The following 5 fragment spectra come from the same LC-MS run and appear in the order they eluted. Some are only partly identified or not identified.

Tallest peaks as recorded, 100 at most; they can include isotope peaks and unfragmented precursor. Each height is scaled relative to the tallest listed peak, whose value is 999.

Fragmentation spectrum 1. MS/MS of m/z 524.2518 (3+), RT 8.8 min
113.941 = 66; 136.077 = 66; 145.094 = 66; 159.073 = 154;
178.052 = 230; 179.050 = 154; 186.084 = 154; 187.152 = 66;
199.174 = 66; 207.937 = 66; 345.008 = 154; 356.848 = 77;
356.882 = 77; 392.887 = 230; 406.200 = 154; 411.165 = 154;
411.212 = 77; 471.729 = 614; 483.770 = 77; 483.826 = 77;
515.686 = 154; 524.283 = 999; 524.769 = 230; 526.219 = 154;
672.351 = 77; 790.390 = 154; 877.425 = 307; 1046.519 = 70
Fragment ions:
- y7, 790.390
- y8 +S, 877.425
- b2 +QG, 186.084
- b6, 526.219
- b5-H2O, 411.165
Call: QGGGEPPASDSELAQK
Probability: 90%
Modifications: none
Cleavages seen: 4 of 15

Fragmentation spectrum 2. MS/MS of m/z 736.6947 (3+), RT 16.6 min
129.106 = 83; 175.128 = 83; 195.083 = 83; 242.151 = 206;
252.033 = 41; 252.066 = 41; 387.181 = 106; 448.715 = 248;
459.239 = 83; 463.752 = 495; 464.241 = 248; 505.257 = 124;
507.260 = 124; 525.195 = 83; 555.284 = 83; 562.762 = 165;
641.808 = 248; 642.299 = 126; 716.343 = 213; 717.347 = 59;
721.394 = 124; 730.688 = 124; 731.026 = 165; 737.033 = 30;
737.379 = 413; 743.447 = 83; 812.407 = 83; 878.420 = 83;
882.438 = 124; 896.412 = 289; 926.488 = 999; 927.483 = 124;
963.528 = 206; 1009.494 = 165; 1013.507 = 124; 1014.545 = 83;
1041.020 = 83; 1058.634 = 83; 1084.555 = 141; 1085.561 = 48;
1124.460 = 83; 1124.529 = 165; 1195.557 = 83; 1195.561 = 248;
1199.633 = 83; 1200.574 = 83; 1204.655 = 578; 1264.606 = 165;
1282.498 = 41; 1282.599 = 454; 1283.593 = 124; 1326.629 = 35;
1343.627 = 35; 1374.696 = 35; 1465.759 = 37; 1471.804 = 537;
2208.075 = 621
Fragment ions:
- y3 +FHR, 459.239
- y5 +EQ, 716.343
- y7 +PI, 926.488
- y7++, 463.752
- y8 +S, 1013.507
- y8++, 507.260
- y9 +A, 1084.555
- b8, 896.412
- b8++, 448.715
- b9 +L, 1009.494
- b9++, 505.257
- b10 +D, 1124.529
- b10++, 562.762
- b11 +A, 1195.561
- b12 +S, 1282.599
- b12++, 641.808
- y6-NH3, 812.407
- b12-H2O, 1264.606
- p-H2O+++, 730.688
- p, 2208.075
- y5 isotope, 717.347
- p-H2O+++ isotope, 731.026
- y9 isotope, 1085.561
- b12 isotope, 1283.593
Call: KGHLEESDLDASPIEQFHR
Probability: 90%
Modifications: none
Cleavages seen: 7 of 18

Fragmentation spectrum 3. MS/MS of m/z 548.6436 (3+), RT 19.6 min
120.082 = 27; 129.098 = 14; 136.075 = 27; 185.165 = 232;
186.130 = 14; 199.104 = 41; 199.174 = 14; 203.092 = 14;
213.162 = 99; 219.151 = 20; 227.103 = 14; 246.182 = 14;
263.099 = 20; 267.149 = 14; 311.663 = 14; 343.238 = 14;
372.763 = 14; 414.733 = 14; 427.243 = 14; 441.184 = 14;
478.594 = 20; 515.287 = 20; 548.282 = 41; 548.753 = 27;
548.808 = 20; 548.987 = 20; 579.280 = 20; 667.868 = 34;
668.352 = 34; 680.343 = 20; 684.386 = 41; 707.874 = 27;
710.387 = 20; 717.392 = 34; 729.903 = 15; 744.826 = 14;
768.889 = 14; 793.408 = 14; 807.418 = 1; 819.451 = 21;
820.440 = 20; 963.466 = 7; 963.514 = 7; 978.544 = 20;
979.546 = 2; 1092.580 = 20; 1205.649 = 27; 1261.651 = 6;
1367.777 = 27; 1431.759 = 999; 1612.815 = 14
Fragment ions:
- y6, 680.343
- y7 +L, 793.408
- y9 +GK, 978.544
- y10 +N, 1092.580
- y11 +L, 1205.649
- y12++ +E, 667.868
- y13 +P, 1431.759
- b2 +VI, 213.162
- y13-NH3++, 707.874
- a2, 185.165
- internal-PE, 227.103
- y9 isotope, 979.546
Call: VIPELNGKLTGM[Oxidation]SLR
Probability: 50%
Competing matches: VLPELNGKITGM[Oxidation]SLR 50%
I/L variants: identical fragment masses.

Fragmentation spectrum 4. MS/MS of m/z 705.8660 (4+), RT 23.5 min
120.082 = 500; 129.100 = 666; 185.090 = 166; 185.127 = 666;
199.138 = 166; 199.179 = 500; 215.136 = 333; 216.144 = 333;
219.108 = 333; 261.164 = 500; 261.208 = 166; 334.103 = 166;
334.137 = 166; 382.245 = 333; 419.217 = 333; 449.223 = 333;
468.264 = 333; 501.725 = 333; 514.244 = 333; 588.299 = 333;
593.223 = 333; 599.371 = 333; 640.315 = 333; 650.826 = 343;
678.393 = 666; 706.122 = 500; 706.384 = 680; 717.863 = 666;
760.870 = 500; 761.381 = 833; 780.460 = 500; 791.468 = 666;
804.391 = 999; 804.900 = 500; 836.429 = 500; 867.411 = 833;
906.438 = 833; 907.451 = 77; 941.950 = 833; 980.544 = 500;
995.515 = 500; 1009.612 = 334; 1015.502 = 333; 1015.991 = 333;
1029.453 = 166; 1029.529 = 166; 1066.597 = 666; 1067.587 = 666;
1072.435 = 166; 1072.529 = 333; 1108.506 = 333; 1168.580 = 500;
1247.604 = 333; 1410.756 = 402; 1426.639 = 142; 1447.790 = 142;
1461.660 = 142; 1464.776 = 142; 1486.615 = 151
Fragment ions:
- y4, 449.223
- y14++, 760.870
- y15++ +S, 804.391
- y17++ +GF, 906.438
- y18++ +A, 941.950
- y19++ +F, 1015.502
- b7, 678.393
- b8 +I, 791.468
- b11 +FAG, 1066.597
- y1-H2O, 129.100
- imm F, 120.082
- y15++ isotope, 804.900
Call: IGAIHSVIFAGFSSGSIKDRVNDAAC[Carbamidomethyl]K
Probability: 90%
Modifications: carbamidomethylation on C26
Cleavages seen: 8 of 26

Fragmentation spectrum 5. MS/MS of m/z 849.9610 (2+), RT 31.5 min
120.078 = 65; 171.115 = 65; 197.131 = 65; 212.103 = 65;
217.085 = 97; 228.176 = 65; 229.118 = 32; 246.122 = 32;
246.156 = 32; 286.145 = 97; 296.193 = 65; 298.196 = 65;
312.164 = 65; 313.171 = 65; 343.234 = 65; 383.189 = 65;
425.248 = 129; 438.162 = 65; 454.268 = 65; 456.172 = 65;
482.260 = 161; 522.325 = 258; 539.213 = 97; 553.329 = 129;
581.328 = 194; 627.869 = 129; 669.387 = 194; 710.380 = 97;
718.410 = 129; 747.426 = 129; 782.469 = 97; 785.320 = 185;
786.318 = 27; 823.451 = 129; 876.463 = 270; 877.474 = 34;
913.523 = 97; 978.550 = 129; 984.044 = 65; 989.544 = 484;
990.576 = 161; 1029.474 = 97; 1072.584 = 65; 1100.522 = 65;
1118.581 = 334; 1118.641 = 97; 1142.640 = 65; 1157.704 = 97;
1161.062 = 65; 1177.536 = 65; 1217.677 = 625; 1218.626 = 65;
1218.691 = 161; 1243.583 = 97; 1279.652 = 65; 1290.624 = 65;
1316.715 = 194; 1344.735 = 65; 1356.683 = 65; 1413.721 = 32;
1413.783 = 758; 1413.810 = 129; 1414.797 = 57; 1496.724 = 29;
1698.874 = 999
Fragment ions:
- y7, 747.426
- y8 +E, 876.463
- y9 +I, 989.544
- y10 +E, 1118.581
- y11 +V, 1217.677
- y12 +V, 1316.715
- y13 +P, 1413.783
- b3 +GDL, 286.145
- b4 +P, 383.189
- b5 +V, 482.260
- b6 +V, 581.328
- b7 +E, 710.380
- b8 +I, 823.451
- a5, 454.268
- a6, 553.329
- internal-DL, 229.118
- y11 isotope, 1218.691
- y13 isotope, 1414.797
Call: GDLPVVEIEETSGIIK
Probability: 90%
Modifications: none
Cleavages seen: 7 of 15

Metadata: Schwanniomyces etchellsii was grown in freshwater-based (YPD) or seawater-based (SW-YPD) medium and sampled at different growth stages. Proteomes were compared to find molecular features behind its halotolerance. Recorded for this sample: organism: Schwanniomyces etchellsii; strain: CECT 11406; material: yeast cells. Proteins were digested with trypsin. Spectrometer: TripleTOF 6600+.